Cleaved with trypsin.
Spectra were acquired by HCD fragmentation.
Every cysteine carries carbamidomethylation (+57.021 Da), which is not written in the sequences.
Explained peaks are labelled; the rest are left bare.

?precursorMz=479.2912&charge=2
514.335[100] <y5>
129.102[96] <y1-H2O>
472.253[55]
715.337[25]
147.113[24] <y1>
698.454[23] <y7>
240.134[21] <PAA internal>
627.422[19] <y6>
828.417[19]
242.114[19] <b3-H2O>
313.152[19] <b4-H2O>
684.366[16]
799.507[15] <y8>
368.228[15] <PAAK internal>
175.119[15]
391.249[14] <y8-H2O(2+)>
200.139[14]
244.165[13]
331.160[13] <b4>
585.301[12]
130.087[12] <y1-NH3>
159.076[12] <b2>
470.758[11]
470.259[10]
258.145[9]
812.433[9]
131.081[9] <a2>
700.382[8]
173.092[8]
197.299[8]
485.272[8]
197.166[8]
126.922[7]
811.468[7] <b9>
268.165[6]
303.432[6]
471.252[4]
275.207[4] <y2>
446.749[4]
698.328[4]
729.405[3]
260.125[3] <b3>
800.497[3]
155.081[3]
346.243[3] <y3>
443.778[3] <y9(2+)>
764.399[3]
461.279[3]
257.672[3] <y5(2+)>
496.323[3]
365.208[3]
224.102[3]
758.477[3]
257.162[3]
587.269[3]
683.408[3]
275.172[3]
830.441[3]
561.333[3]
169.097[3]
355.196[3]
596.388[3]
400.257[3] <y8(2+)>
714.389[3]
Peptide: ASTAIPAAKK
Chance of being right: 0.99
Could also be: -
Modifications: none
Monoisotopic mass: 956.5655 Da
Precursor error: +2.5 ppm
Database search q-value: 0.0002
Neutral mass: 956.568 Da
Likely also present: KIQDPAER (2+), giving y1 175.119, y4 472.253, b4 485.272, y6 715.337, y7 828.417